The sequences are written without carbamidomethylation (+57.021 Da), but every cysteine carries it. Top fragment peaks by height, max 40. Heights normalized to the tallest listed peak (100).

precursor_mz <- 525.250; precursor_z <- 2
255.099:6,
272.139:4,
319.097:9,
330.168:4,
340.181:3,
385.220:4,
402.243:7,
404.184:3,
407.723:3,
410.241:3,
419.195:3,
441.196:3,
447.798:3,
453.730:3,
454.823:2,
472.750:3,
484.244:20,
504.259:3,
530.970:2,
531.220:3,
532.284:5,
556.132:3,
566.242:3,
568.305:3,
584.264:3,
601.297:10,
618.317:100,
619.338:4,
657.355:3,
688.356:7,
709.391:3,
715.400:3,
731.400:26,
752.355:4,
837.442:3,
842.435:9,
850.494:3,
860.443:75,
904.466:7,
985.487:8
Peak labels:
618.317,y6+
731.400,y7+
860.443,y8+
319.097,b2+
601.297,y6-NH3+
842.435,y8-H2O+
255.099,b2-CH4SO+
404.184,a3+
330.168,internal ELS
Candidates, best first:
#1 [+42.0106]-M[+15.9949]ELSAVGER [90%]
Modified residues: acetylation on the N-terminus and oxidation on M1 | Matched intensity: 65% | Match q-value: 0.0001 | Observed mass: 1048.485 Da | Order not fixed by the main ion series: S4-R9

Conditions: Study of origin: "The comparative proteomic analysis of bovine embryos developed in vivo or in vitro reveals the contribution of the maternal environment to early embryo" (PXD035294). This one is from Bos taurus. Protease for the digest: trypsin. Instrument = timsTOF.